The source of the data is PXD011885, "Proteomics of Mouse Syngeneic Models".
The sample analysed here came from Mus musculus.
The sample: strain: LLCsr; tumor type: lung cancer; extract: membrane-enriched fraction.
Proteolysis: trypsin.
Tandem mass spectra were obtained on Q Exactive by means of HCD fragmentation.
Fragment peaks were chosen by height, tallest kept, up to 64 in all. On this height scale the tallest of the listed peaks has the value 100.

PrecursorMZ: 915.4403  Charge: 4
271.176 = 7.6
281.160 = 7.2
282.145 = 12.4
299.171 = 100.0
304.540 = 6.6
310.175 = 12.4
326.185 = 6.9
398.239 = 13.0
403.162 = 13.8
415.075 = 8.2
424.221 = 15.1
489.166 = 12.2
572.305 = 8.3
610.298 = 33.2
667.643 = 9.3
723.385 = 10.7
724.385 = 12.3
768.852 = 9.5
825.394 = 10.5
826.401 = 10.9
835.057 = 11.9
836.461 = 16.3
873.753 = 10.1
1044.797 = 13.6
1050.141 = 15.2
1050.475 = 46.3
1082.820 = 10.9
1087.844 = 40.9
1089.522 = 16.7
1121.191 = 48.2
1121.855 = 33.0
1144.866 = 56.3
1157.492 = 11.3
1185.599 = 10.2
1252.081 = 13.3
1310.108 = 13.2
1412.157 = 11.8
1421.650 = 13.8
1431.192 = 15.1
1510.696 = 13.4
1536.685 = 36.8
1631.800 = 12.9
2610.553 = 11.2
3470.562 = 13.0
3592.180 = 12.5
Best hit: NLAVLEC(+57.02)LQDVREPENEISSDC(+57.02)NHLLWNYK, 90%
Mods: carbamidomethylation on C7 and carbamidomethylation on C22
Mass error: +3.5 ppm
Explained intensity: 55%
Bond coverage: 11 of 29
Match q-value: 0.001
Source protein: Golgi apparatus protein 1 (Glg1, Q61543)
Location: 130-159
Neutral mass: 3657.732 Da
Explained peaks:
y2 +YK 310.175
y3 +N 424.221
y4 +W 610.298
y5 +L 723.385
y6 +L 836.461
y12 1536.685
y12++ 768.852
y13++ +I 825.394
y20++ 1252.081
y20+++ 835.057
y25+++ 1050.141
y26+++ +L 1087.844
b3 +NLA 299.171
b4 +V 398.239
b24++ 1412.157
y23-NH3++ 1421.650
b3-H2O 281.160
b3-NH3 282.145
a3 271.176
internal LEC(+57.02) 403.162
y25+++ isotope 1050.475